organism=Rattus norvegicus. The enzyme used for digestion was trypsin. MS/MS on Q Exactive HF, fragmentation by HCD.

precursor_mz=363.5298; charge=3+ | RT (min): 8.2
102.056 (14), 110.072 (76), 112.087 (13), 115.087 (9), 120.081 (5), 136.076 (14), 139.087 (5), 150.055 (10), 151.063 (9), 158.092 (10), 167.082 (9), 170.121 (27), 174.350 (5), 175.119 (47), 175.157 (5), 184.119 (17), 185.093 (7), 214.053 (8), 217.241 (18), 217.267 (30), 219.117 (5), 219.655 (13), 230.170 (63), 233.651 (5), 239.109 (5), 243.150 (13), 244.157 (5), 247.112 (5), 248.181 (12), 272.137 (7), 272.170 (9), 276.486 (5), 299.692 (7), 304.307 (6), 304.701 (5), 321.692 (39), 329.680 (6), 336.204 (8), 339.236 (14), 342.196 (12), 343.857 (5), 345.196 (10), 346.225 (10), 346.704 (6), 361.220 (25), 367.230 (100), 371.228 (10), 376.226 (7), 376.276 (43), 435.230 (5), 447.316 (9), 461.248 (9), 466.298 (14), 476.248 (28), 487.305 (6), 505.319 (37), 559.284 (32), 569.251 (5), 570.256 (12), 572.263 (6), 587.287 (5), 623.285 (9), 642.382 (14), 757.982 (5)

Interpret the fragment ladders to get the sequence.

Neutral mass 1087.568 Da (precursor m/z 363.5298, 3+).

Series: y; read from: C-terminus; start: water plus a proton (19.018):
y1 175.119: +156.101 = R
y3 361.220: +186.101 = a gap that could be S + V
y4 476.248: +115.028 = D
y5 623.285: +147.037 = M(+15.99)
From the last y ion to the whole peptide (MH+): 465.29 = a gap that could be H + V, after taking off the terminal +229.16

From a start of one proton (1.007), the b ions read from the N-terminal end:
b1 367.230: +366.223 = H with the terminal +229.16
b2 466.298: +99.068 = V

From these steps alone: [TMT6plex]-HVM[Oxidation]D[186.101 Da]R.

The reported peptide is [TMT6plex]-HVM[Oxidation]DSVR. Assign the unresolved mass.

SV weighs 186.100, for the gap of 186.101.
Total: 1087.565 Da calculated, 1087.568 Da from the precursor.

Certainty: very strong, 99%
What each peak is: y1 175.12; y3 361.22; y4 476.25; y5 623.29; b1 367.23; b1++ 184.12; b2 466.30; b2++ 233.65; y1-NH3 158.09; y5-CH4SO 559.28; a1 339.24; precursor-CH4SO+++ 342.20; H immonium 110.07; R-NH3 immonium 112.09; tag ion 230.17